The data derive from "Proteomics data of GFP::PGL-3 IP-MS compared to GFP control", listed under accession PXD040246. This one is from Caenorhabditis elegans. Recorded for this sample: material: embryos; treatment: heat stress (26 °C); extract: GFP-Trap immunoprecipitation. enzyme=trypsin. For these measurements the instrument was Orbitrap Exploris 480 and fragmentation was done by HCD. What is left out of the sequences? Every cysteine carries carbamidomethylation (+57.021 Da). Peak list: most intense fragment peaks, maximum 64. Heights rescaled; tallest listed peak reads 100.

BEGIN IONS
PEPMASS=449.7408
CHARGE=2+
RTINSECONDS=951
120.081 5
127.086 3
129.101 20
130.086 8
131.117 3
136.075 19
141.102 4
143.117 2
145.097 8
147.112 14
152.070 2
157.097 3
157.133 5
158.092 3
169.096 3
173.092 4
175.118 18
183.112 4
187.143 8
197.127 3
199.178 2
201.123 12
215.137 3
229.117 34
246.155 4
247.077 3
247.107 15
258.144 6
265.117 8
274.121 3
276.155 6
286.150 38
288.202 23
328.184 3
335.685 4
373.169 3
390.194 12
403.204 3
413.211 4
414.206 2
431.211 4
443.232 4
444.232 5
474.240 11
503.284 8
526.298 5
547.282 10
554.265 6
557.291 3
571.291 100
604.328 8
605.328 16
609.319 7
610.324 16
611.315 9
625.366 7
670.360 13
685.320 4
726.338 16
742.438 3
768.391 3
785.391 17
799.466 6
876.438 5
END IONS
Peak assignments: 571.291 -> y5; 286.150 -> y5²⁺; 229.117 -> b2; 175.118 -> y1; 785.391 -> y7; 610.324 -> b6; 670.360 -> y6; 201.123 -> a2; 474.240 -> y4; 554.265 -> y5-NH3; 335.685 -> y6²⁺; 141.102 -> PA-CO internal; 197.127 -> VP internal; 328.184 -> b3; 169.096 -> PA internal; 158.092 -> y1-NH3; 403.204 -> y3
Candidate: LDVPANNR (0.99)
Modified residues: none
Elemental formula: C37H63N13O13
Monoisotopic mass: 897.4668 Da
Backbone bonds with an ion: 7 of 7
Source protein: Polyadenylation and cleavage factor homolog 11 (pcf-11, Q09345)
Protein positions: 406-413
Species: Caenorhabditis elegans
Residues the ladder does not order: none